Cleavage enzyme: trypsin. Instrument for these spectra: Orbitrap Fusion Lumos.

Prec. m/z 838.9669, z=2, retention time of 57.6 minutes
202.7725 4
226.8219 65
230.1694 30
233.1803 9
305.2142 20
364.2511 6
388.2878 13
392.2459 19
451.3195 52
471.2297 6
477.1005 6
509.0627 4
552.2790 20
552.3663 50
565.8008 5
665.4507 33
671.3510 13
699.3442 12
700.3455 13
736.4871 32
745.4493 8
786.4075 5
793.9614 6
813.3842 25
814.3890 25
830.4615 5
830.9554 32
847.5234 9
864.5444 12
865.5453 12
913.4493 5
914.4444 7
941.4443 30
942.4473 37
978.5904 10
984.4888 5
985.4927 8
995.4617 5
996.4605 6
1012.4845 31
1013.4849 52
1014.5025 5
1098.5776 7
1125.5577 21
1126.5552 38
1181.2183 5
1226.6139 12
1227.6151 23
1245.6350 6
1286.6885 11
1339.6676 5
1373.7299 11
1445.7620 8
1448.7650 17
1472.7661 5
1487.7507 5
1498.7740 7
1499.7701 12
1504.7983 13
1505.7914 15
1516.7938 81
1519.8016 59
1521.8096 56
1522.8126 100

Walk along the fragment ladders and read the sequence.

The neutral mass calculated from the precursor m/z 838.9669 and charge 2+ is 1675.919 Da.

y ladder, read from the C-terminal end, beginning with water plus a proton (19.018):
y1 451.3195: +432.3017 = K(+304.21)
y2 552.3663: +101.0468 = T
y3 665.4507: +113.0844 = L/I
y4 736.4871: +71.0364 = A
y5 864.5444: +128.0573 = Q
y6 978.5904: +114.0460 = N
From the last y ion to the intact peptide (MH+): 698.34 = an unresolved gap

Here is the b series, read from the N-terminus and starting from a proton (1.007):
b1 392.2459: +391.2386 = S with the terminal +304.21
b2 552.2790: +160.0331 = C(+57.02)
b3 699.3442: +147.0652 = F
b4 813.3842: +114.0400 = N
b5 941.4443: +128.0601 = Q
b6 1012.4845: +71.0402 = A
b7 1125.5577: +113.0732 = L/I
b8 1226.6139: +101.0562 = T
The whole peptide (MH+ - H2O) lies 432.30 above the last b ion, matching K(+304.21)

It matches [TMTpro]-SC[Carbamidomethyl]FNQALTK[TMTpro], which is 1675.921 Da by calculation. Telling L from I takes more than these masses.

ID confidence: firm, 99%
Fragment annotation: intact tag = 305.2142, a(1) = 364.2511, b(1) = 392.2459, y(1) = 451.3195, b(2) = 552.2790, y(2) = 552.3663, y(3) = 665.4507, a(3) = 671.3510, b(3) = 699.3442, y(4) = 736.4871, b(4) = 813.3842, b(4) isotope = 814.3890, y(5)-NH3 = 847.5234, y(5) = 864.5444, y(5) isotope = 865.5453, a(5) = 913.4493, b(5) = 941.4443, y(6) = 978.5904, a(6) = 984.4888, b(6)-NH3 = 995.4617, b(6) = 1012.4845, b(7) = 1125.5577, b(8) = 1226.6139